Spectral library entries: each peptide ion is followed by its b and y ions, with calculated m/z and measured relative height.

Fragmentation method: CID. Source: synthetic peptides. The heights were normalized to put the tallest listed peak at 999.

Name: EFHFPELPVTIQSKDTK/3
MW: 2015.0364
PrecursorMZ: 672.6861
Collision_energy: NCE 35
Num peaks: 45
246.145 6 y4²⁺
248.160 298 y2
277.118 6 b2
281.126 2 b4²⁺
289.661 3 y5²⁺
363.187 18 y3
394.174 1 b6²⁺
410.232 16 y7²⁺
414.177 82 b3
450.716 8 b7²⁺
460.756 36 y8²⁺
491.282 13 y4
499.243 47 b8²⁺
510.290 6 y9²⁺
548.777 4 b9²⁺
558.817 93 y10²⁺
561.246 114 b4
578.314 59 y5
599.301 21 b10²⁺
615.359 90 y11²⁺
658.298 33 b5
679.880 9 y12²⁺
706.373 73 y6
719.872 45 b12²⁺
728.406 999 y13²⁺
763.388 12 b13²⁺
787.341 22 b6
801.940 428 y14²⁺
819.457 55 y7
827.435 21 b14²⁺
870.470 102 y15²⁺
884.949 789 b15²⁺
900.425 73 b7
920.505 95 y8
935.473 54 b16²⁺
944.004 9 y16²⁺
1019.573 20 y9
1096.546 15 b9
1116.626 59 y10
1197.594 23 b10
1229.710 2 y11
1310.678 11 b11
1438.737 1 b12
1455.805 3 y13
1602.874 1 y14

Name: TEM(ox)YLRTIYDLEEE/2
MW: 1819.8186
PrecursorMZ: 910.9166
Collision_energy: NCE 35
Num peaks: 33
277.103 62 y2
378.133 18 b3
406.146 105 y3
456.218 6 b7²⁺
512.760 12 b8²⁺
519.230 112 y4
541.196 16 b4
584.280 13 y9²⁺
594.292 20 b9²⁺
634.257 224 y5
640.822 2 y10²⁺
651.805 134 b10²⁺
654.280 50 b5
708.347 172 b11²⁺
722.354 33 y11²⁺
772.869 386 b12²⁺
795.871 67 y12²⁺
797.320 493 y6
810.381 227 b6
837.390 734 b13²⁺
860.393 17 y13²⁺
911.429 1 b7
1011.452 90 y8
1024.513 999 b8
1167.553 161 y9
1187.577 971 b9
1280.637 46 y10
1302.604 443 b10
1415.688 791 b11
1443.700 55 y11
1544.730 606 b12
1590.736 17 y12
1673.773 12 b13

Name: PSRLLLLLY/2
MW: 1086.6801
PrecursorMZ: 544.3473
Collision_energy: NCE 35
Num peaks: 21
182.081 108 y1
185.092 4 b2
284.184 17 b5²⁺
295.165 291 y2
340.726 144 b6²⁺
341.193 68 b3
397.268 593 b7²⁺
408.249 72 y3
452.305 9 y7²⁺
453.810 999 b8²⁺
454.277 999 b4
495.821 5 y8²⁺
521.333 90 y4
567.361 186 b5
634.417 5 y5
680.445 370 b6
747.501 7 y6
793.529 878 b7
903.603 9 y7
906.614 320 b8
990.635 6 y8

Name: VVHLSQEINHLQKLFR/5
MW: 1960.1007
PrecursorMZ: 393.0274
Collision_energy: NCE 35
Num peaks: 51
168.605 5 b3²⁺
175.119 35 y1
188.460 1 y4³⁺
199.144 45 b2
218.139 137 y3²⁺
225.147 29 b4²⁺
268.663 114 b5²⁺
268.841 114 y6³⁺
282.187 20 y4²⁺
314.527 116 y7³⁺
322.187 183 y2
332.692 59 b6²⁺
336.203 211 b3
346.216 47 y5²⁺
352.542 145 y8³⁺
386.540 999 b10³⁺
397.214 27 b7²⁺
402.758 181 y6²⁺
424.235 26 b11³⁺
433.251 400 y10³⁺
435.271 131 y3
449.287 49 b4
453.756 50 b8²⁺
471.288 227 y7²⁺
475.937 157 y11³⁺
504.948 302 y12³⁺
509.619 7 b13³⁺
510.777 26 b9²⁺
528.309 416 y8²⁺
536.319 116 b5
542.642 262 y13³⁺
547.314 16 b14³⁺
563.366 46 y4
579.307 56 b10²⁺
584.851 167 y9²⁺
588.329 30 y14³⁺
596.337 14 b15³⁺
621.351 10 y15³⁺
649.372 153 y10²⁺
664.378 21 b6
691.425 34 y5
699.878 92 b12²⁺
713.402 28 y11²⁺
756.918 16 y12²⁺
763.926 1 b13²⁺
793.420 26 b7
804.509 4 y6
820.468 1 b14²⁺
906.504 8 b8
941.568 1 y7
1020.547 1 b9

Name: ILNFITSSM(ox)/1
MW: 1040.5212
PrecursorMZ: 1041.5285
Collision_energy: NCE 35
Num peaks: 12
340.117 50 y3
341.218 48 b3
441.165 736 y4
488.287 351 b4
554.249 418 y5
601.371 555 b5
701.317 238 y6
702.419 408 b6
789.451 286 b7
815.360 311 y7
876.483 999 b8
928.444 45 y8